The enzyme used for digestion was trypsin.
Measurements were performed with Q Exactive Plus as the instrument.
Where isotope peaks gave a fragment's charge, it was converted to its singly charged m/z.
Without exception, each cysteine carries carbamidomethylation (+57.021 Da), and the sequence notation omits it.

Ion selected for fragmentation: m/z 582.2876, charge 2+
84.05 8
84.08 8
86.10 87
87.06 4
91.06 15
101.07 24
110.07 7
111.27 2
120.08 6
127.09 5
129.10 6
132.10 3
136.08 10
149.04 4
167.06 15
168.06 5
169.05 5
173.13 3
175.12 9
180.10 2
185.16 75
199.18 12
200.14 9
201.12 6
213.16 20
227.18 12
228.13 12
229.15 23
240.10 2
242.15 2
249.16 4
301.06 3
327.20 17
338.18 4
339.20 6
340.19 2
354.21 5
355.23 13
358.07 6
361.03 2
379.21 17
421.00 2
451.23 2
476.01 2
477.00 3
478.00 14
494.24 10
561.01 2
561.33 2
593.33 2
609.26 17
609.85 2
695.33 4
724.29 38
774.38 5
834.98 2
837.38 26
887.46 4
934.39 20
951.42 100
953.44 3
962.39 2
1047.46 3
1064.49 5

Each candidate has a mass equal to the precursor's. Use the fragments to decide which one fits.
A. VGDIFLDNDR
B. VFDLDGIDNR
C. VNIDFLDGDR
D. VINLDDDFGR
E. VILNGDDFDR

Answer: D, VINLDDDFGR.

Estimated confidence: 99%
What each peak is: 951.42 is y8, 86.10 is imm(L/I), 185.16 is a2, 724.29 is y6, 837.38 is y7, 213.16 is b2, 934.39 is y8-NH3, 609.26 is y5, 379.21 is y3, 327.20 is b3, 228.13 is internal-IN, 494.24 is y4, 175.12 is y1, 200.14 is internal-IN-CO, 120.08 is imm(F), 1064.49 is y9, 87.06 is imm(N)